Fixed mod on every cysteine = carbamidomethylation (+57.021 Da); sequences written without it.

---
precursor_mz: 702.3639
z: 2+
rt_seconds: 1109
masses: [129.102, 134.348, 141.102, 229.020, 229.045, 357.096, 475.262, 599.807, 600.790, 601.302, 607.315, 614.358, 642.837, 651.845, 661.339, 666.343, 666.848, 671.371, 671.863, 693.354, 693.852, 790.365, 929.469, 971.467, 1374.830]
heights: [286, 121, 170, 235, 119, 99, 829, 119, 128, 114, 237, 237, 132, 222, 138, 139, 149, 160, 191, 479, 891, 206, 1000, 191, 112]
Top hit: KTRIDEAN(+0.98)QRAT
Est. probability: 0.90
Alternative assignments: nothing close
Precursor error: -2.3 ppm
Bond coverage: 5 of 11
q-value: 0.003
From protein: Synaptosomal-associated protein 25 (SNAP25, P60880)
Protein positions: 189-200
Observed mass: 1402.713 Da
Order taken from the database: K1-D5, A7-N8, Q9-R10
Fragment annotation:
mz,ion
475.262,y4
607.315,b10(2+)
614.358,b5
642.837,b11(2+)
661.339,y6
693.354,precursor-H2O(2+)
693.852,precursor-NH3(2+)
790.365,y7
929.469,b8

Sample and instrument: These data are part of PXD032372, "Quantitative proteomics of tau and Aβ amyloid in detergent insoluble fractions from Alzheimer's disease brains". Sample source (organism): Homo sapiens. Sample conditions: material: frontal cortex; clinical group: Alzheimer's disease. Protease: Lys-N. Instrument: Orbitrap Eclipse (fragmentation by HCD).